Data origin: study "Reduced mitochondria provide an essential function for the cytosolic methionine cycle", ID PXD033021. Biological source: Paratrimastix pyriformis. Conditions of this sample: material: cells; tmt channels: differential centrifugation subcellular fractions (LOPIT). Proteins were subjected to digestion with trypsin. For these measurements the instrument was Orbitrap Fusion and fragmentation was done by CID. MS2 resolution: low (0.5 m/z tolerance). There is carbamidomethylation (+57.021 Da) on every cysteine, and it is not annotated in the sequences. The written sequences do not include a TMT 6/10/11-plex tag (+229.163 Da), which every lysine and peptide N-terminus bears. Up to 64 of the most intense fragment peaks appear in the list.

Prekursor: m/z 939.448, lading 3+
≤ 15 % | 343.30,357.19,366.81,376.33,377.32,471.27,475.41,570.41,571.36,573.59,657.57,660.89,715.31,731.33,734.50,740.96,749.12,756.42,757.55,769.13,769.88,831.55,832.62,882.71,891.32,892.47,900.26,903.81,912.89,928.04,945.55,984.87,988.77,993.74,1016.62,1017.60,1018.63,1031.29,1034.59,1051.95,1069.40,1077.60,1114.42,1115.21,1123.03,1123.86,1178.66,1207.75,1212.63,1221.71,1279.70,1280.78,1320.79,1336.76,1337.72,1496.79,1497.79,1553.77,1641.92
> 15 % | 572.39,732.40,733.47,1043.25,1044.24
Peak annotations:
mz,ion
376.33,y1 +K
475.41,y2 +V
572.39,y3 +P
732.40,y4 +C
366.81,y4(2+)
831.55,y5 +V
945.55,y6 +N
1016.62,y7 +A
1320.79,y10 +GSC
1123.86,y18(2+)
343.30,b1 +I
471.27,b2 +Q
570.41,b3 +V
657.57,b4 +S
756.42,b5 +V
1018.63,b7 +M(ox)D
1178.66,b8 +C
1279.70,b9 +T
1336.76,b10 +G
1496.79,b11 +C
1553.77,b12 +G
1043.25,b17(2+)
1123.03,b18(2+) +C
377.32,y1+i
571.36,b3+i
733.47,y4+i
757.55,b5+i
832.62,y5+i
1017.60,y7+i
1280.78,b9+i
Rank 1: IQVSVM(ox)DCTGCGSCANVCPVK
P(correct): 0.99
Could also be: none
Chemical formula: C108[13C]8H196N30[15N]2O38S5 | Share of listed intensity explained: 68% | Cleavages seen: 18 of 20